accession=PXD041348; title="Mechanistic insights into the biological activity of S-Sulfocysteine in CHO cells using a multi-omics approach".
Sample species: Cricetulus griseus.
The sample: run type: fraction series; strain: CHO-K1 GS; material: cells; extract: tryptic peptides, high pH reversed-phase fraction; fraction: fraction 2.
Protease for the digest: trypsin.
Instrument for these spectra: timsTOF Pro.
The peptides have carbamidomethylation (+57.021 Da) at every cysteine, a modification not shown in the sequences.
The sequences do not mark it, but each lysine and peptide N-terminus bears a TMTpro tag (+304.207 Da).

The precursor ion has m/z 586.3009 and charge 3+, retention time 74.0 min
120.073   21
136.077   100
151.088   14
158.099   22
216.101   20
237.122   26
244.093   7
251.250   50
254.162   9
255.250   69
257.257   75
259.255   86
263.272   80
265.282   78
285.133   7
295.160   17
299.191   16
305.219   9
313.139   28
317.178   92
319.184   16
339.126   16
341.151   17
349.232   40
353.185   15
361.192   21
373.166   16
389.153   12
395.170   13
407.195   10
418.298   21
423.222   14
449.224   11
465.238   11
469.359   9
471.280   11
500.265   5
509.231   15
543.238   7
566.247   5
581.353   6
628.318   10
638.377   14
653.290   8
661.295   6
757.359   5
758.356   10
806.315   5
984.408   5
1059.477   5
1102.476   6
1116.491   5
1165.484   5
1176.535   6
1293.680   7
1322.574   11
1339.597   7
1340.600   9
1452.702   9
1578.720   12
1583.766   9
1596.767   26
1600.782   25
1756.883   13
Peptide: LYGTNEEEWRR
Assignment confidence: fairly high, 90%
Modifications: only the fixed ones
Molecular formula: C71[13C]7H118N20[15N]2O24
Monoisotopic mass: 1755.8865 Da
Precursor mass error: -3.2 ppm
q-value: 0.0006
From protein: Cathepsin L (LOC100768693, G3INC5)
Protein's organism: Cricetulus griseus
Precursor neutral mass: 1755.881 Da
Stretches of unproven order: T4-R11
Annotation:
- 136.077: immonium Y
- 418.298: b1+
- 500.265: y3-NH3+
- 581.353: b2+
- 638.377: b3+
- 661.295: y10-H2O++
- 757.359: y5-H2O+
- 758.356: y5-NH3+
- 1102.476: y8-NH3+
- 1176.535: y9+
- 1322.574: y10-NH3+
- 1339.597: y10+
- 1340.600: y10+ iso1
- 1756.883: precursor+